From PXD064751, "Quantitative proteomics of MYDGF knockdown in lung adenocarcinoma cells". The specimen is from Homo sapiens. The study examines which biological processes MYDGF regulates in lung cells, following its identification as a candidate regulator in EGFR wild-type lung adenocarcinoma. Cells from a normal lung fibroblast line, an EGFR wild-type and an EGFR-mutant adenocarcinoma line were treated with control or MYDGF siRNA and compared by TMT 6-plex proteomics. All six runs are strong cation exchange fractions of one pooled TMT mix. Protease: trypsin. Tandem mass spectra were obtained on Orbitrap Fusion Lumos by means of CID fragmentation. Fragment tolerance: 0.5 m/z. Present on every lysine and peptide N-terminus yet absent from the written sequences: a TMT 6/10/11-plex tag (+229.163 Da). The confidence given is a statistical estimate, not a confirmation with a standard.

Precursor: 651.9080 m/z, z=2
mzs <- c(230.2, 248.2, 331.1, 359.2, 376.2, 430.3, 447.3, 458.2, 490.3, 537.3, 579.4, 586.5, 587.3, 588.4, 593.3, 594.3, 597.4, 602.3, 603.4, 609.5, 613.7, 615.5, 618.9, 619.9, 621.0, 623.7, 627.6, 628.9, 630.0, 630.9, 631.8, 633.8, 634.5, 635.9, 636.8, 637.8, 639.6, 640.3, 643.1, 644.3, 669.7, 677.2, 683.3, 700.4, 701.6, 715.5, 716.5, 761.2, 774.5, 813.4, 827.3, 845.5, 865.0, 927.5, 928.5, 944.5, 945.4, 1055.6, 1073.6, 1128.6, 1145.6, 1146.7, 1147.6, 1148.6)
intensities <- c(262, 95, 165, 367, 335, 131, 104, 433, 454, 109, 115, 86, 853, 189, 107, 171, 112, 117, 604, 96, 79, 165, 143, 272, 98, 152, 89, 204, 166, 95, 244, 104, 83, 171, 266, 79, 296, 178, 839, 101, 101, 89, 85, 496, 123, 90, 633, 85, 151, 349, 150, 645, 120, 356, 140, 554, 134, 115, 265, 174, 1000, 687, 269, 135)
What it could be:
1. EVEILNK, high, 99%
Modifications: only the fixed ones; Calculated mass: 1301.7960 Da; Mass error: +4.1 ppm; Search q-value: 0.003; Neutral mass: 1301.801 Da; Stretches of unproven order: none
Ions assigned:
331.1	a1
359.2	b1
376.2	y1
430.3	a2
458.2	b2
490.3	y2
587.3	b3
588.4	b3 isotope
603.4	y3
643.1	p-H2O^2+
700.4	b4
701.6	b4 isotope
716.5	y4
813.4	b5
845.5	y5
927.5	b6
928.5	b6 isotope
944.5	y6
945.4	y6 isotope